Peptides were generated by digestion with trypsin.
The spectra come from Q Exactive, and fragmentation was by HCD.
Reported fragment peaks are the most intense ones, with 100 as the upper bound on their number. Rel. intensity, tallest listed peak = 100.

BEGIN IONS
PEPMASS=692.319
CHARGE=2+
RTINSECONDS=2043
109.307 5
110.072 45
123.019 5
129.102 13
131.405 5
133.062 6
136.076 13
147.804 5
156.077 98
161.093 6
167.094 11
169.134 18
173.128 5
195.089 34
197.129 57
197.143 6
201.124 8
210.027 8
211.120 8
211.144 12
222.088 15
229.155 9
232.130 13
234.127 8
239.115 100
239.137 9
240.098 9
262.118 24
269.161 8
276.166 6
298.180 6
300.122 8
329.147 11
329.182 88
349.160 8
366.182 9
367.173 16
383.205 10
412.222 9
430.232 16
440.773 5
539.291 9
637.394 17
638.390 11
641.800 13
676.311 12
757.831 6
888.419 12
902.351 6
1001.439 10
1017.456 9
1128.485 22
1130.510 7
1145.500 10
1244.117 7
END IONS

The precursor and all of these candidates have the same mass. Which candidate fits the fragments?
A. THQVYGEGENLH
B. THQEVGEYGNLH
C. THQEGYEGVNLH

The answer is C.

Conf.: 99%
Peak identities:
mz,ion
110.07,Imm-H
136.08,Imm-Y
156.08,y(1)
211.12,a(2)
239.12,b(2)
269.16,y(2)
349.16,b(3)-H2O
366.18,y(3)-NH3
367.17,b(3)
383.21,y(3)
539.29,y(5)
641.80,y(11)^2+
888.42,y(8)
902.35,b(8)
1001.44,b(9)
1017.46,y(9)
1128.49,y(10)-NH3
1145.50,y(10)